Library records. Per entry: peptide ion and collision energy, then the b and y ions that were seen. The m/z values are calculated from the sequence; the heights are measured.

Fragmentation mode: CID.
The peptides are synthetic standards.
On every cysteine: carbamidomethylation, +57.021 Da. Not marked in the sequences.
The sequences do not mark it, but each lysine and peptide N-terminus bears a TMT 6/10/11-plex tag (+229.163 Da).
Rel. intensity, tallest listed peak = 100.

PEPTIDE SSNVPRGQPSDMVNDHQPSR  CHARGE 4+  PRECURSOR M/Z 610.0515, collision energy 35
BEGIN PEAKS
312.664 <8%> <y5^2+>
359.204 <21%> <y3>
370.178 <2%> <y6^2+>
427.199 <7%> <y7^2+>
435.753 <3%> <b6^2+>
461.542 <1%> <y12^3+>
476.733 <3%> <y8^2+>
487.262 <11%> <y4>
504.228 <1%> <y13^3+>
518.277 <5%> <b3>
523.235 <1%> <y14^3+>
528.293 <11%> <b8^2+>
542.254 <30%> <y9^2+>
575.269 <2%> <y15^3+>
599.767 <1%> <y10^2+>
617.346 <3%> <b4>
620.336 <1%> <b10^2+>
624.321 <11%> <y5>
650.981 <16%> <b16^3+>
677.849 <100%> <b11^2+>
678.657 <17%> <y18^3+>
691.810 <2%> <y12^2+>
693.667 <41%> <b17^3+>
726.018 <2%> <b18^3+>
739.348 <6%> <y6>
743.370 <38%> <b12^2+>
755.029 <5%> <b19^3+>
755.839 <2%> <y13^2+>
784.350 <2%> <y14^2+>
792.904 <14%> <b13^2+>
849.925 <9%> <b14^2+>
853.391 <13%> <y7>
907.439 <35%> <b15^2+>
952.460 <2%> <y8>
975.968 <4%> <b16^2+>
END PEAKS

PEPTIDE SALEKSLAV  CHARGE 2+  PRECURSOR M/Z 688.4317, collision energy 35
BEGIN PEAKS
317.202 <4%> <b1>
388.239 <5%> <b2>
494.316 <10%> <b5^2+>
494.816 <4%> <y7^2+>
501.323 <5%> <b3>
537.832 <33%> <b6^2+>
594.374 <49%> <b7^2+>
630.366 <100%> <b4>
746.497 <10%> <y5>
875.540 <5%> <y6>
987.624 <1%> <b5>
988.624 <5%> <y7>
1059.661 <5%> <y8>
END PEAKS

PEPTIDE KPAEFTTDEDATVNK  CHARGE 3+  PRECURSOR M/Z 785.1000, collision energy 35
BEGIN PEAKS
294.218 <2%> <b1^2+>
376.276 <24%> <y1>
378.263 <1%> <b3^2+>
442.784 <13%> <b4^2+>
490.319 <66%> <y2>
516.318 <10%> <b5^2+>
560.788 <2%> <y8^2+>
566.842 <14%> <b6^2+>
587.428 <25%> <b1>
589.387 <35%> <y3>
617.366 <12%> <b7^2+>
661.836 <2%> <y10^2+>
674.879 <88%> <b8^2+>
684.481 <4%> <b2>
690.435 <36%> <y4>
735.370 <19%> <y11^2+>
739.401 <37%> <b9^2+>
755.518 <7%> <b3>
761.472 <36%> <y5>
796.914 <100%> <b10^2+>
799.891 <19%> <y12^2+>
832.433 <68%> <b11^2+>
835.410 <3%> <y13^2+>
876.499 <19%> <y6>
882.956 <64%> <b12^2+>
884.561 <10%> <b4>
932.491 <33%> <b13^2+>
989.512 <18%> <b14^2+>
1005.541 <16%> <y7>
1031.629 <3%> <b5>
1120.568 <9%> <y8>
1132.677 <4%> <b6>
1221.616 <7%> <y9>
1233.724 <1%> <b7>
1322.664 <4%> <y10>
1348.751 <1%> <b8>
1469.732 <3%> <y11>
1766.865 <3%> <y14>
END PEAKS

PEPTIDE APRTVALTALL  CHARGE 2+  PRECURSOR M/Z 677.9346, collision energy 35
BEGIN PEAKS
245.186 <1%> <y2>
301.207 <4%> <b1>
413.261 <1%> <b6^2+>
469.803 <2%> <b7^2+>
520.327 <26%> <b8^2+>
555.845 <100%> <b9^2+>
612.387 <99%> <b10^2+>
655.409 <4%> <b4>
754.477 <1%> <b5>
825.514 <3%> <b6>
938.598 <6%> <b7>
1039.646 <5%> <b8>
1054.662 <8%> <y10>
1110.683 <17%> <b9>
1223.767 <1%> <b10>
END PEAKS

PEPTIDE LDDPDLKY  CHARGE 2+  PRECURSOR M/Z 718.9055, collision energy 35
BEGIN PEAKS
343.254 <4%> <b1>
458.281 <22%> <b2>
539.339 <3%> <y2>
573.308 <100%> <b3>
628.369 <18%> <b7^2+>
652.423 <36%> <y3>
767.450 <1%> <y4>
785.388 <28%> <b5>
864.503 <79%> <y5>
898.472 <2%> <b6>
979.530 <13%> <y6>
1094.557 <5%> <y7>
END PEAKS

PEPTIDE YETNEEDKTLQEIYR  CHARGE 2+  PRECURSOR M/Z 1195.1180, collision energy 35
BEGIN PEAKS
393.234 <4%> <b1>
451.266 <8%> <y3>
522.276 <9%> <b2>
580.309 <3%> <y4>
623.324 <3%> <b3>
640.382 <15%> <y8^2+>
697.896 <1%> <y9^2+>
708.367 <3%> <y5>
734.372 <1%> <b8^2+>
737.367 <5%> <b4>
762.417 <2%> <y10^2+>
784.896 <1%> <b9^2+>
821.452 <5%> <y6>
841.438 <2%> <b10^2+>
866.409 <15%> <b5>
883.960 <4%> <y12^2+>
905.467 <6%> <b11^2+>
922.499 <8%> <y7>
934.484 <17%> <y13^2+>
969.988 <10%> <b12^2+>
995.452 <18%> <b6>
999.005 <7%> <y14^2+>
1026.531 <12%> <b13^2+>
1108.062 <11%> <b14^2+>
1110.479 <100%> <b7>
END PEAKS